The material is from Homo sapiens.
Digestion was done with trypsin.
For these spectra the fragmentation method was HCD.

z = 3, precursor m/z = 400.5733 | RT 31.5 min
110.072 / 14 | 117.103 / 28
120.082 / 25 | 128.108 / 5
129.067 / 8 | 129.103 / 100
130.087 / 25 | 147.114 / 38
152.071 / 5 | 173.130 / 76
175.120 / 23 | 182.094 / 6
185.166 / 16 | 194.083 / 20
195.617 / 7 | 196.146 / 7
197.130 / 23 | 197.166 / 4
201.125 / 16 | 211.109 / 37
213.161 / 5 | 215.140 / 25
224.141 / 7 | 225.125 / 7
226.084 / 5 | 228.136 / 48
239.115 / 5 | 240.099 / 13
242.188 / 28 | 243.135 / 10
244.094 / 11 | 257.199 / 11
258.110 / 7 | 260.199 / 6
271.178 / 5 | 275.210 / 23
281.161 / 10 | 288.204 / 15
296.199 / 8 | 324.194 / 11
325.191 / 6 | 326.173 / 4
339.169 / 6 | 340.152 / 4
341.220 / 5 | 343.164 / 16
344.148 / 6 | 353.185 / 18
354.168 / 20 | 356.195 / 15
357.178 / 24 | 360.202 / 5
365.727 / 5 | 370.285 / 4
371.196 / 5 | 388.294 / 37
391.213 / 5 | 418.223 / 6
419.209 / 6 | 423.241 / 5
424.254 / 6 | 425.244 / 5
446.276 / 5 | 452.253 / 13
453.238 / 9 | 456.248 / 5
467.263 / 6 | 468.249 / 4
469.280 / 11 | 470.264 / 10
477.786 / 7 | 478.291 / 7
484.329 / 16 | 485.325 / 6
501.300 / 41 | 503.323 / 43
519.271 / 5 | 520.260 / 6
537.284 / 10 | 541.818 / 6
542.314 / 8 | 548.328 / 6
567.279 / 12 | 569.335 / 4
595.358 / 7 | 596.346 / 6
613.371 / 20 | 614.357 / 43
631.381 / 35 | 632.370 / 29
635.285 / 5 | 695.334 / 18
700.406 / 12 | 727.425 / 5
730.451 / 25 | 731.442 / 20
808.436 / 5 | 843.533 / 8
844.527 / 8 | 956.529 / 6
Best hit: VQQ(deam)LVQDLKK
Estimated confidence: near certain, 98%
Modified residues: deamidation on Q3; Monoisotopic mass: 1198.6921 Da; Error: +4.9 ppm; Neutral mass: 1198.698 Da; Residues whose order the peaks leave open: V1-Q2
Peak labels: y1-H2O 129.103, y1-NH3 130.087, y1 147.114, b2-NH3 211.109, b2 228.136, y2-H2O 257.199, y2 275.210, b3-H2O 339.169, b3-NH3 340.152, internal LVQ 341.220, internal VQD 343.164, b3 357.178, y6^2 365.727, y3-H2O 370.285, internal QQ(deam)L 371.196, y3 388.294, b4-H2O 452.253, b4-NH3 453.238, internal LVQD 456.248, b4 470.264, y8-H2O^2 477.786, y8-H2O^2 iso1 478.291, y4 503.323, y9-H2O^2 541.818, y9-NH3^2 542.314, b5 569.335, y5-H2O 613.371, y5-NH3 614.357, y5 631.381, y6 730.451, y7 843.533